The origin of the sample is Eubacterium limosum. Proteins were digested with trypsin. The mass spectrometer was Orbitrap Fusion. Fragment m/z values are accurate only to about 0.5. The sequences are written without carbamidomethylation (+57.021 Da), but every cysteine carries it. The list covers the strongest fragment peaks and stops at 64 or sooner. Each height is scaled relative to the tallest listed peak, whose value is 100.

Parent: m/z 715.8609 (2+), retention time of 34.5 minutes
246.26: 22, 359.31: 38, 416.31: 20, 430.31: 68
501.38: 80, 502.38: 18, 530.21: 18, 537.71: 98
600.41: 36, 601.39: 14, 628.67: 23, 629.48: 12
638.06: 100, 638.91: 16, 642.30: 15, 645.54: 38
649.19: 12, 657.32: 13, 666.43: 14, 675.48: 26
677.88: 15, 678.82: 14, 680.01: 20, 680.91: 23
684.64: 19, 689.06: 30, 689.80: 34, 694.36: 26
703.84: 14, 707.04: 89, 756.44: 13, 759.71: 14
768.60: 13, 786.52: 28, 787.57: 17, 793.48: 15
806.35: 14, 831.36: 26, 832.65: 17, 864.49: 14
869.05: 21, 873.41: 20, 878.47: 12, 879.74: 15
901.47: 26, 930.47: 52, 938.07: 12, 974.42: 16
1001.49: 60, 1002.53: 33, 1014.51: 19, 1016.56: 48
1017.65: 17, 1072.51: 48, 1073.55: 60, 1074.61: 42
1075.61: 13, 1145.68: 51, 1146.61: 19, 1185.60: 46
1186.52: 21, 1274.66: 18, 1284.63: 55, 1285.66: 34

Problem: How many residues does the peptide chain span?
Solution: Its length is 13 residues.

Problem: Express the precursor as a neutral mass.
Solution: Evaluating 2 × (m/z − 1.00728) gives 1429.707 Da.

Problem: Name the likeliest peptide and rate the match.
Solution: GVEEDDWVAALVK
Assignment confidence: firm
Next best: none

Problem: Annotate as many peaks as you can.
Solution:
y2 246.26
y3 359.31
y4 430.31
y5 501.38
y6 600.41
y7 786.52
y8 901.47
y9 1016.56
y10 1145.68
y11 1274.66
y11^2 638.06
b5 530.21
b7 831.36
b8 930.47
b9 1001.49
b10 1072.51
b11 1185.60
b12 1284.63
p-18^2 707.04
y5 M+1 502.38
y6 M+1 601.39
y7 M+1 787.57
b9 M+1 1002.53
y9 M+1 1017.65
y10 M+1 1146.61
b11 M+1 1186.52
b12 M+1 1285.66